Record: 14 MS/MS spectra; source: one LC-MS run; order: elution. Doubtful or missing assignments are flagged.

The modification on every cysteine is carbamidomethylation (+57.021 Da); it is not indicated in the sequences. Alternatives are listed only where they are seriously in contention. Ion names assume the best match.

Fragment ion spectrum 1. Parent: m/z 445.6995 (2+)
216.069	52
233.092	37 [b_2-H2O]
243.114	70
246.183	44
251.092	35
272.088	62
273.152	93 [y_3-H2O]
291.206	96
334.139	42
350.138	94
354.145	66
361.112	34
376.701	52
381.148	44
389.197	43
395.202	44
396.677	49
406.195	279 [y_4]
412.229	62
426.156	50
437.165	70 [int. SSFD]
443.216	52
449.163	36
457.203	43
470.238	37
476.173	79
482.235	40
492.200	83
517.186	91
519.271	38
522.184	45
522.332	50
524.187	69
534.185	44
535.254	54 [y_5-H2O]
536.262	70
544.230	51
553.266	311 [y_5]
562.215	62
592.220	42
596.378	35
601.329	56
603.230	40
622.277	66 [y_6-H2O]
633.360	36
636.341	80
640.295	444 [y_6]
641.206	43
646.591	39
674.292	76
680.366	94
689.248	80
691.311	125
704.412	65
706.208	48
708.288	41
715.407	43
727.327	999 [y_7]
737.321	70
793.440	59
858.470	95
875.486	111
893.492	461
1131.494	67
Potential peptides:
1. YSSFDSGK 99%
Elemental formula: C39H55N9O15 | Calculated monoisotopic mass: 889.3818 Da

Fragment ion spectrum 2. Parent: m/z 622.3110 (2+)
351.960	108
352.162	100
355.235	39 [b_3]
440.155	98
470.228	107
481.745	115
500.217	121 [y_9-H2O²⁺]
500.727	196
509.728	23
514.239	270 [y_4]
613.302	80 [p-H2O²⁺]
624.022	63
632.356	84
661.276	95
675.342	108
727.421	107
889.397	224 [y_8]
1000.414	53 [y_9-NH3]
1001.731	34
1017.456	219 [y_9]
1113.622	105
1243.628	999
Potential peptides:
1. IIQGGNFSDHR 90%
Elemental formula: C53H82N18O17 | Calculated monoisotopic mass: 1242.6105 Da

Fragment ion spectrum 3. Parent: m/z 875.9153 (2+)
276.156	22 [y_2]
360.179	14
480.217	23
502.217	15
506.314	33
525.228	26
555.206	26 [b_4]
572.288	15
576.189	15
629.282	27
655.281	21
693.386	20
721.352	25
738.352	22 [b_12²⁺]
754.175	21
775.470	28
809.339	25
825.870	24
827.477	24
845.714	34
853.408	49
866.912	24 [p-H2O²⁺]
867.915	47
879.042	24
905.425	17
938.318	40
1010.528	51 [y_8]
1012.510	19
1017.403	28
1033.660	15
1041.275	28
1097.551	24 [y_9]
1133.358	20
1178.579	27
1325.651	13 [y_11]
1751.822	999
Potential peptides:
1. YFDEVSGEEKYKEK 90%
Elemental formula: C79H115N17O28 | Calculated monoisotopic mass: 1749.8097 Da

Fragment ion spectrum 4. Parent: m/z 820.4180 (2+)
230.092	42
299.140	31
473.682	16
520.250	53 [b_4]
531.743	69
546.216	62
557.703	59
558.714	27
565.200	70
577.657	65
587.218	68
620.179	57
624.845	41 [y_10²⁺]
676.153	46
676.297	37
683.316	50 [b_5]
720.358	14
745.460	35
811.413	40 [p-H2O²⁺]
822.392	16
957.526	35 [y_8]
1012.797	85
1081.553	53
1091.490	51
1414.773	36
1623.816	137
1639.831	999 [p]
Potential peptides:
1. NNYKYPDEELKVK 90%
Elemental formula: C74H114N18O24 | Calculated monoisotopic mass: 1638.8253 Da

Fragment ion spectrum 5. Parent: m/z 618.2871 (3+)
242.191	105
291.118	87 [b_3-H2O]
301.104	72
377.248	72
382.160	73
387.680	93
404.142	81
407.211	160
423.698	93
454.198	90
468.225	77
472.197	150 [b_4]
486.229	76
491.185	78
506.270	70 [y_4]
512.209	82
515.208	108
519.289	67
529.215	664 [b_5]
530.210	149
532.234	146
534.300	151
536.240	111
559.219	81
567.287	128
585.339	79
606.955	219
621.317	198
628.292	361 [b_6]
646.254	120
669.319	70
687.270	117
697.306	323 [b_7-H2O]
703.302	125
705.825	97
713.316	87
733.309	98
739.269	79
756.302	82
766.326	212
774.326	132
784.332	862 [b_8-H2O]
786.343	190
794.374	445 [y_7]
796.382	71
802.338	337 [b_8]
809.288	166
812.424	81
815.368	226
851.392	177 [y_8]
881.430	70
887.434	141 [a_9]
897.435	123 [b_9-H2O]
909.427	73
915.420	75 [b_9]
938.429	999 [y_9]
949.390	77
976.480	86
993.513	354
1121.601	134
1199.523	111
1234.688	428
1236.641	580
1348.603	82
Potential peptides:
1. HGNYGVSSISGSSNVMEK 90%
Elemental formula: C76H121N23O29S | Calculated monoisotopic mass: 1851.8421 Da

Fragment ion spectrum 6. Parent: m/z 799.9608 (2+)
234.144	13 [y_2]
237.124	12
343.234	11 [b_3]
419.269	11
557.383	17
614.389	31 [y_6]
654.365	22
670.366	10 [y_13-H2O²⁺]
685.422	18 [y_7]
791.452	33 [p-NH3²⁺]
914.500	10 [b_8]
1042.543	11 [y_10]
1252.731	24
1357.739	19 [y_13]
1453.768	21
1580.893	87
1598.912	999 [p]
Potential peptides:
1. IKTTLNQDAPVAISK 90%
Elemental formula: C70H123N19O23 | Calculated monoisotopic mass: 1597.9039 Da

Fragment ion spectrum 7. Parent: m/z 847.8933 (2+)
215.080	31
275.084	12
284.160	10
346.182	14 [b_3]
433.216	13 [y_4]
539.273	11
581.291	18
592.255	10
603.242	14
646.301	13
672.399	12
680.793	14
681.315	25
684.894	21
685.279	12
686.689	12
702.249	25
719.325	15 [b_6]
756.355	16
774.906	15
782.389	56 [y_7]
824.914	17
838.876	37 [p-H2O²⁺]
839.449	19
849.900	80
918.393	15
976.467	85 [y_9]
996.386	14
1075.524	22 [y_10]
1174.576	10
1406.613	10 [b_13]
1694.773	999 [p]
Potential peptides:
1. MTLCNVGHTTFGSNR 90%
Elemental formula: C69H111N23O23S2 | Calculated monoisotopic mass: 1693.7665 Da

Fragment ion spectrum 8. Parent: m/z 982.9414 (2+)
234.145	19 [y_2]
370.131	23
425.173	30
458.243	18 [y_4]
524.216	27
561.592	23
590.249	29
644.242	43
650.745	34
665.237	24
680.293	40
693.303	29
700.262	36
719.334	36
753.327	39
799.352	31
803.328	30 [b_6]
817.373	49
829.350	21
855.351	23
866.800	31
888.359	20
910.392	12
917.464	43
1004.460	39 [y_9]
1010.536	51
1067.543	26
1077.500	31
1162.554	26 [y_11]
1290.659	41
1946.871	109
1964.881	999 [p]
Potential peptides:
1. FNYYSQSAFNDAVSHSK 90%
Elemental formula: C88H121N23O29 | Calculated monoisotopic mass: 1963.8701 Da

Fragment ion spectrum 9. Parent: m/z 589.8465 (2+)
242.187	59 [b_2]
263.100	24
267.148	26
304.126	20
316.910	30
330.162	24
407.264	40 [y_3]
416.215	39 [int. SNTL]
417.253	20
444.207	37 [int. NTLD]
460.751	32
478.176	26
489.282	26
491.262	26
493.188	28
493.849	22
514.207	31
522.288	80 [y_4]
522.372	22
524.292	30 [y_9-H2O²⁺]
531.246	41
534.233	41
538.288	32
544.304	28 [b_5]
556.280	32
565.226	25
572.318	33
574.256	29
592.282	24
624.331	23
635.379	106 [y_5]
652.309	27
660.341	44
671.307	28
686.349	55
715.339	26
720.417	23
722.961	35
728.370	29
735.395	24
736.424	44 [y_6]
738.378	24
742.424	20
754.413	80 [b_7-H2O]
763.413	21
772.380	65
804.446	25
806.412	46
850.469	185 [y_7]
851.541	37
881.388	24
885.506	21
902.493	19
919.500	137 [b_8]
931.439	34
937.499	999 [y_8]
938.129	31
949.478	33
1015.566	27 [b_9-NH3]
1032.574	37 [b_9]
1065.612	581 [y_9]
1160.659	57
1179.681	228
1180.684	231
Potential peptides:
1. LKSNTLDFLK 99%
Elemental formula: C54H91N13O16 | Calculated monoisotopic mass: 1177.6707 Da

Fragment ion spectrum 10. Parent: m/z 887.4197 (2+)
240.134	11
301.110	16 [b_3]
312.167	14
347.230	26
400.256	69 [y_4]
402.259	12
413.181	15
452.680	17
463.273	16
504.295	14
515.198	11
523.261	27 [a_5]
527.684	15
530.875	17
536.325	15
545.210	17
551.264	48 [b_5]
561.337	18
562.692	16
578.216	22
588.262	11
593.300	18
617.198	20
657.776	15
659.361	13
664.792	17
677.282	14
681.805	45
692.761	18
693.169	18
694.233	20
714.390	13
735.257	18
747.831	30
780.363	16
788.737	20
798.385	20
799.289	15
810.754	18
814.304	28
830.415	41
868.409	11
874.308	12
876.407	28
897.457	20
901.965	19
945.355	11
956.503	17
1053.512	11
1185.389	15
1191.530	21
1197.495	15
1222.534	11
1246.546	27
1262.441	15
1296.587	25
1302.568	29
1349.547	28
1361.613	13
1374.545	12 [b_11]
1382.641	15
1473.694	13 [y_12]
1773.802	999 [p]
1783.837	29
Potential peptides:
1. DNALHLDCCFQPVGK 60%

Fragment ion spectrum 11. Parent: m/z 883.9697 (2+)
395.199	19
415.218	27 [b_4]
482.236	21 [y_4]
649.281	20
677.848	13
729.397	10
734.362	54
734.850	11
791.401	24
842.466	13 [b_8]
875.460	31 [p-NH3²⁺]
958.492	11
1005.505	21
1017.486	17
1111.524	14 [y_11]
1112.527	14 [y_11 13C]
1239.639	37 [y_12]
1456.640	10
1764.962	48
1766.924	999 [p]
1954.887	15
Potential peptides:
1. SVDILKDASATAIYGSR 90%
Elemental formula: C76H127N21O27 | Calculated monoisotopic mass: 1765.9210 Da

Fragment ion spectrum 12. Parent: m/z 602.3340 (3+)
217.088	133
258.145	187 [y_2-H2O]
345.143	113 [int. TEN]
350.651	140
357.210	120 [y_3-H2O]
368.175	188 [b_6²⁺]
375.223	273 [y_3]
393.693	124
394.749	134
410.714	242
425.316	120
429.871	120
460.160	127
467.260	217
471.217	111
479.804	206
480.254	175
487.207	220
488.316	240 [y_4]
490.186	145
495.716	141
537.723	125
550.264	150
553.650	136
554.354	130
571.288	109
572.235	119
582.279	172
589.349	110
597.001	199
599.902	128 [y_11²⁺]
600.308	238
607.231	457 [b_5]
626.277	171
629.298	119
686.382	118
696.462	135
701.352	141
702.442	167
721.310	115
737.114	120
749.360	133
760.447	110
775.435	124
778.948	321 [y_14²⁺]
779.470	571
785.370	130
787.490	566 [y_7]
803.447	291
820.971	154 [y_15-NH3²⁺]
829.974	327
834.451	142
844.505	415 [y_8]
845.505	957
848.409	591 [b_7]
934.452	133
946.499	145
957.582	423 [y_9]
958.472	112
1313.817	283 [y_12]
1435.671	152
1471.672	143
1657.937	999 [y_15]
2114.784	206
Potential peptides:
1. FTENDKIIGSVLLVEK 90%
Elemental formula: C82H137N19O26 | Calculated monoisotopic mass: 1803.9982 Da

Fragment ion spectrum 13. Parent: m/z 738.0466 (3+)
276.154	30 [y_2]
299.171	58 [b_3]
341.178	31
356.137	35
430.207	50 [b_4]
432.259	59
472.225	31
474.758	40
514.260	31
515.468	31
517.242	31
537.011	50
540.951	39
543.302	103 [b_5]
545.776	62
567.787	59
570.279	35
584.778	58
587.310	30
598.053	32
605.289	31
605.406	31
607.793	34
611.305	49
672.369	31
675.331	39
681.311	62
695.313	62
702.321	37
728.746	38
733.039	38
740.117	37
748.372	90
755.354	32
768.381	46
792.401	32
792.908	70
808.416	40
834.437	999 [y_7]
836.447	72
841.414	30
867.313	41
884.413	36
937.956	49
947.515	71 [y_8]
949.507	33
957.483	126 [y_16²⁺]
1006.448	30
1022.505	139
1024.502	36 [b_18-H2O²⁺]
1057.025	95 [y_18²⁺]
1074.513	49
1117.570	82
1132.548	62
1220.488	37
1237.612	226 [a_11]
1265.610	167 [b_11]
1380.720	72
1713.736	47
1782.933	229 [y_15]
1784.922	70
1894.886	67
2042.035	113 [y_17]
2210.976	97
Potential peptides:
1. VAQMLSMDKNFLPQAYVEK 90%
Elemental formula: C99H158N24O29S2 | Calculated monoisotopic mass: 2211.1068 Da

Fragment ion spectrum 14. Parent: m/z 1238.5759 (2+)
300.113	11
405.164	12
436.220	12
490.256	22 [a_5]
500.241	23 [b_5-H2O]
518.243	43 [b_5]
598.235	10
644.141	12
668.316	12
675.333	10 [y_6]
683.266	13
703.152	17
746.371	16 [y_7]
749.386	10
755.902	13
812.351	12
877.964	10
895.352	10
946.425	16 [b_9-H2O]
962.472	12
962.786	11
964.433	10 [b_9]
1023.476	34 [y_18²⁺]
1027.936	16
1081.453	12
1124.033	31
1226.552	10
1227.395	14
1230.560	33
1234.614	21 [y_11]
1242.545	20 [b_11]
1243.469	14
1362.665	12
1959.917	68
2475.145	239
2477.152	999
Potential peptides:
1. ETSLSPSDFMFPMFIAEGENVK 90%
Elemental formula: C111H166N24O36S2 | Calculated monoisotopic mass: 2475.1338 Da

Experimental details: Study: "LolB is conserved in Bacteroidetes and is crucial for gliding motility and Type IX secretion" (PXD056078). Species of origin: Flavobacterium johnsoniae. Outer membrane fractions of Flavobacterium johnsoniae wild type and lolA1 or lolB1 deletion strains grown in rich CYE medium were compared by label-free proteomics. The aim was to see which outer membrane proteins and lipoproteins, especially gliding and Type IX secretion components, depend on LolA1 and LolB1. Peptides were generated by digestion with trypsin. Data were collected on timsTOF Pro.